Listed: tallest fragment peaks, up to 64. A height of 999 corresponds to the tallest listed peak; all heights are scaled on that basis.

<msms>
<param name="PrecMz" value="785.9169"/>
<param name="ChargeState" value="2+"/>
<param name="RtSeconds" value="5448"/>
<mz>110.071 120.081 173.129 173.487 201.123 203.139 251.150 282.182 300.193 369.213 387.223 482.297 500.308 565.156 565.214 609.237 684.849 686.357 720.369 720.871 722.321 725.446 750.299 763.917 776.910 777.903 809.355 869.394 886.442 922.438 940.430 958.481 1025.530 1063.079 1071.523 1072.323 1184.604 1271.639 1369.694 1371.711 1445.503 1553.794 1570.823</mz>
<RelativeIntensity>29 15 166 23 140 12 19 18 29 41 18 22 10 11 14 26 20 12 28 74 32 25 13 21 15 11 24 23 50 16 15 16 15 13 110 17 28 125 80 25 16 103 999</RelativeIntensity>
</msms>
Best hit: SLVSINADNGHLFAL (prob. 99%)
PTMs: none
Calculated monoisotopic mass: 1569.8151 Da
Observed mass: 1569.819 Da
Peak assignments:
imm. H: 110.071
imm. F: 120.081
a2: 173.129
b2: 201.123
y2: 203.139
b3-H2O: 282.182
b3: 300.193
b4-H2O: 369.213
b4: 387.223
b5-H2O: 482.297
b5: 500.308
b13++: 684.849
b14++: 720.369
precursor-H2O++: 776.910
y8: 886.442
y10: 1071.523
y11: 1184.604
y12: 1271.639
precursor: 1570.823

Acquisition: Organism(s): Homo sapiens. Sample conditions: run type: fraction series; strain: SK-N-MC expressing HLA-A*02:01; material: cells; health: Ewing sarcoma; treatment: untreated; extract: HLA class I peptides (bb7.2 immunoprecipitation); fraction: 7. Undigested sample; no protease applied. Source instrument: Orbitrap Fusion.